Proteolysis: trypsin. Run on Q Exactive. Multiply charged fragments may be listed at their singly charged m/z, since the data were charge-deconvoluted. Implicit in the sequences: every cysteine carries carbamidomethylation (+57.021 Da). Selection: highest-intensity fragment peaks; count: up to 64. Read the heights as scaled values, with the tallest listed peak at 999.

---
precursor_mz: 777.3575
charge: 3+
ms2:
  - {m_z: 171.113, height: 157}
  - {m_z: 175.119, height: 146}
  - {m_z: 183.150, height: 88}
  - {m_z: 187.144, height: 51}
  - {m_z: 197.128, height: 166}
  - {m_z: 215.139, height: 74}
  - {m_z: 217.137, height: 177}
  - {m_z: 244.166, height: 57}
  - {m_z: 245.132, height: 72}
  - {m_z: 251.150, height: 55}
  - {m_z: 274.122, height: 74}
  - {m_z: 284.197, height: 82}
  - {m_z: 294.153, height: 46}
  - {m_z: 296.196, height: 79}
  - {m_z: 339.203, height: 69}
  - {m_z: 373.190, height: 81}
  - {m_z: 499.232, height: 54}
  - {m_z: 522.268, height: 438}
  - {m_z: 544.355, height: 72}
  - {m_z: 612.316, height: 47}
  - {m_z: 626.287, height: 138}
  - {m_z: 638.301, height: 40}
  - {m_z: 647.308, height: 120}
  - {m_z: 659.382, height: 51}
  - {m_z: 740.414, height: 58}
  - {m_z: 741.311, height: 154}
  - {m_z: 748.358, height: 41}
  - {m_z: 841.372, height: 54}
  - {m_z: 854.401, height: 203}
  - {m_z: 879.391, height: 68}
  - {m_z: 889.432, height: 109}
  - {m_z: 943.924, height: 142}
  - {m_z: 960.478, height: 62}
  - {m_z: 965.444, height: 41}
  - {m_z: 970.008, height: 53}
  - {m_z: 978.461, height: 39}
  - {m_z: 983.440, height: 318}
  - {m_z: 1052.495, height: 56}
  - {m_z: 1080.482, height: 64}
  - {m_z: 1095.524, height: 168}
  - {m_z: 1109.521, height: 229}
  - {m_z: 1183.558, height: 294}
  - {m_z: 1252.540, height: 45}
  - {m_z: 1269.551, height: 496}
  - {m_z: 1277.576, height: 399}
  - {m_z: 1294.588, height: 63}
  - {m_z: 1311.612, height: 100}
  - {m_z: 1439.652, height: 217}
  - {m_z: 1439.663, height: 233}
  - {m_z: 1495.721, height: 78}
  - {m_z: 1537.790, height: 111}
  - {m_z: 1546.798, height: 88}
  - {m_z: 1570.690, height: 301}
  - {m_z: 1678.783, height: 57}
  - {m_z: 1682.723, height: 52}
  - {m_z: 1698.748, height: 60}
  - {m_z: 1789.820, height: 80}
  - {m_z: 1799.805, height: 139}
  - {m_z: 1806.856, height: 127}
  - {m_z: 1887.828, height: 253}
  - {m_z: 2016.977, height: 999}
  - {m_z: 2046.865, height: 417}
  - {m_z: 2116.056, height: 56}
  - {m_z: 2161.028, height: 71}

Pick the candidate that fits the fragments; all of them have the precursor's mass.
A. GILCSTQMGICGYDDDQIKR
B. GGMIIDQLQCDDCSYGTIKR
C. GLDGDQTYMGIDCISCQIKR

A. Matched b and y ions per candidate: 16 for A, 1 for B and 4 for C.

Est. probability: 99%
Matched peaks: [(171.113, "b2"), (175.119, "y1"), (284.197, "b3"), (544.355, "y4"), (659.382, "y5"), (841.372, "y14-NH3^2+"), (889.432, "y7"), (943.924, "y16^2+"), (1052.495, "y8"), (1080.482, "y18^2+"), (1109.521, "y9"), (1252.540, "y10-NH3"), (1269.551, "y10"), (1439.663, "y12"), (1570.690, "y13"), (1698.748, "y14"), (1799.805, "y15"), (2046.865, "y17")]